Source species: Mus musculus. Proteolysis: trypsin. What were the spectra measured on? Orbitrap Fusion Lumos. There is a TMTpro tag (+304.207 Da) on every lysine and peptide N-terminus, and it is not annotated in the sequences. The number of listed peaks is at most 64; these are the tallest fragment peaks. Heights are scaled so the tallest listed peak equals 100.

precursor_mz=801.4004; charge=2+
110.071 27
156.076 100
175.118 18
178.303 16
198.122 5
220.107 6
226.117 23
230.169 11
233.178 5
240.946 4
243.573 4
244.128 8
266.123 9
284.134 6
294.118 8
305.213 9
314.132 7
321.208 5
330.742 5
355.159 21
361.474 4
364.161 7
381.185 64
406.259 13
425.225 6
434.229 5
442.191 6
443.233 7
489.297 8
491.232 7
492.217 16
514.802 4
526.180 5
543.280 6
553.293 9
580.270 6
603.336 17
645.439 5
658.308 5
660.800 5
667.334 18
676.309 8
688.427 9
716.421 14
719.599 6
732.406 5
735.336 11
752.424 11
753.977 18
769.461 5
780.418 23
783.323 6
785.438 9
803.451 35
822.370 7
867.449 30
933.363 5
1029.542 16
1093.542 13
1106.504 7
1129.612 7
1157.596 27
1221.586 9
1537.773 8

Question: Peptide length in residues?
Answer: A total of 11 residues.

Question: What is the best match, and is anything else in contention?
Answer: TM(+15.99)NISPEQPQH
How sure: 99%

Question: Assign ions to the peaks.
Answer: 156.076 = y(1), 284.134 = y(2), 381.185 = y(3), 735.336 = y(6), 822.370 = y(7), 406.259 = b(1), 553.293 = b(2), 667.334 = b(3), 780.418 = b(4), 867.449 = b(5), 1093.542 = b(7), 266.123 = y(2)-H2O, 364.161 = y(3)-NH3, 491.232 = y(4)-H2O, 492.217 = y(4)-NH3, 489.297 = b(2)-CH4SO, 603.336 = b(3)-CH4SO, 716.421 = b(4)-CH4SO, 803.451 = b(5)-CH4SO, 1029.542 = b(7)-CH4SO, 1157.596 = b(8)-CH4SO, 752.424 = a(4), 198.122 = int(QP-CO), 226.117 = int(QP), 314.132 = int(SPE), 355.159 = int(PEQ), 442.191 = int(SPEQ), 580.270 = int(PEQPQ), 110.071 = Imm-H, 305.213 = intact tag

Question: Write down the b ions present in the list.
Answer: b1, b2, b3, b4, b5 and b7.

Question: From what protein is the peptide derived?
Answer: SEC23-interacting protein (Sec23ip, Q6NZC7), residues 988 to 998.